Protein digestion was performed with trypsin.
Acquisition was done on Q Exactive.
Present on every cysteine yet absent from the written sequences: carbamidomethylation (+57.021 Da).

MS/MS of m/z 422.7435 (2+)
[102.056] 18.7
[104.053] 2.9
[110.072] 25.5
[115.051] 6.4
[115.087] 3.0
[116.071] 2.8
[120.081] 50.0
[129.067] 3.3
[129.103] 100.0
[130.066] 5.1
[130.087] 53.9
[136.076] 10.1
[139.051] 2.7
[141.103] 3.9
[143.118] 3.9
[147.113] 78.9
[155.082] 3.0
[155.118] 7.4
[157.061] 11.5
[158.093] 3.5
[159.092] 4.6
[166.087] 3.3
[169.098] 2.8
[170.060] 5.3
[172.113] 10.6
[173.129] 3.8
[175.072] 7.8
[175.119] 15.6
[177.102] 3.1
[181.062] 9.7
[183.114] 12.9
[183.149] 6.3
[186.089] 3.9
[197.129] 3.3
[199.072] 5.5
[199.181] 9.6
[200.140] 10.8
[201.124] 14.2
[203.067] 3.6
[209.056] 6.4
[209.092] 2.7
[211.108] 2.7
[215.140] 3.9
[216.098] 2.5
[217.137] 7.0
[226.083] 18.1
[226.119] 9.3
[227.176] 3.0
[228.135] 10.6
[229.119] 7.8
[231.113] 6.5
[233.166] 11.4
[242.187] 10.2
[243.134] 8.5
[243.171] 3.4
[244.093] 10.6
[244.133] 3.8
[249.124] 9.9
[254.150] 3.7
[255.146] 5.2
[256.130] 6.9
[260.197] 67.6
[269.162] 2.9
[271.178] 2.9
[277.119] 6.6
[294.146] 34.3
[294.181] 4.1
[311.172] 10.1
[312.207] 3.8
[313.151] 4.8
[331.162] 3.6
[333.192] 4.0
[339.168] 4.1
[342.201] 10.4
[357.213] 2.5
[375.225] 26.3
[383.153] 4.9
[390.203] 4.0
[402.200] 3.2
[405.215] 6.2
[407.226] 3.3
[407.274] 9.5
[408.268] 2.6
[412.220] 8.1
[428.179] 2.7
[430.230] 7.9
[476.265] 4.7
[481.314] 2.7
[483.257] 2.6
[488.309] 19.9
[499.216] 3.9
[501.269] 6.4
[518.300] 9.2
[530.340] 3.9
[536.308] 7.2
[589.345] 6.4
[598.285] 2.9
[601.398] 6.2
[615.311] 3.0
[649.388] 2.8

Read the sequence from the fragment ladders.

For the precursor at m/z 422.7435 in charge state 2+, the neutral mass is 843.472 Da.

y series | from C-terminus | start H2O + H+ (19.018):
y1 147.113: +128.095 = K
y2 260.197: +113.084 = L/I
y3 375.225: +115.028 = D
y4 488.309: +113.084 = L/I
y5 601.398: +113.089 = L/I
Intact peptide (MH+) less the final y ion: 243.08 = tentatively D + Q, or E + N, or G + W, order unknown

So far the sequence reads <243.08>LLDLK, with masses in place of the unread parts. L = Leu or Ile.

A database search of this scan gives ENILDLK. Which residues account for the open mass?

243.08 Da is EN, whose residues add up to 243.086.
Total: 843.470 Da calculated, 843.472 Da from the precursor.

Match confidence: firm, 98%
Peak identities: 147.113 [y1], 260.197 [y2], 375.225 [y3], 488.309 [y4], 601.398 [y5], 244.093 [b2], 129.103 [y1-18], 130.087 [y1-17], 242.187 [y2-18], 243.171 [y2-17], 357.213 [y3-18], 226.083 [b2-18], 339.168 [b3-18], 102.056 [a1], 216.098 [a2], 342.201 [int(ILD)]